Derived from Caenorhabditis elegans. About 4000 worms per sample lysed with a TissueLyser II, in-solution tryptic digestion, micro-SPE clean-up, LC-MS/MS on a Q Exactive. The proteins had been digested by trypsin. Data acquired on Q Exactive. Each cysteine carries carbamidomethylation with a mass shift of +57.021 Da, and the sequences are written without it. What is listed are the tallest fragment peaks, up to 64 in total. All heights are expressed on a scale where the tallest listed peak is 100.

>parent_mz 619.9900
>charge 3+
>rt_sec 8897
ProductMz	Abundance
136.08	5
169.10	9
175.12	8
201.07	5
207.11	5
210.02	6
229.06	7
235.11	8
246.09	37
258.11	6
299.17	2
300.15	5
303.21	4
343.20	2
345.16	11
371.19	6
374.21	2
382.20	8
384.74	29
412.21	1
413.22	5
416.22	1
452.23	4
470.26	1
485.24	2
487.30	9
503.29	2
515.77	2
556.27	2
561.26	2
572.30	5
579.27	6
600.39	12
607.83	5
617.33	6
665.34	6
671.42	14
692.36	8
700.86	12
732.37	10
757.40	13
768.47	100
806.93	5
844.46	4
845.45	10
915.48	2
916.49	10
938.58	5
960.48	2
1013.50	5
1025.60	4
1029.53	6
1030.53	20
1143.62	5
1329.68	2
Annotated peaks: y1 175.12 | b2-NH3 229.06 | b2 246.09 | internal-ADA 258.11 | internal-ALN 299.17 | internal-LAD 300.15 | y2 303.21 | b3 345.16 | internal-LADA 371.19 | y4 503.29 | y9^2+ 515.77 | y10^2+ 572.30 | y11^2+ 607.83 | y5 617.33 | y12^2+ 665.34 | y13^2+ 700.86 | y6 732.37 | y14^2+ 757.40 | y15^2+ 806.93 | y7 845.45 | y8 916.49 | b10 1013.50 | y9 1030.53 | y10 1143.62 | y12 1329.68
Proposed peptide: MNVLADALNAIN[Deamidated]NAEKR
Estimated confidence: high
Could also be: MNVLADALNAINN[Deamidated]AEKR (very low)
Modifications: deamidation on N12; Monoisotopic mass: 1856.9414 Da; Precursor error: +3.6 ppm; Intensity explained: 43%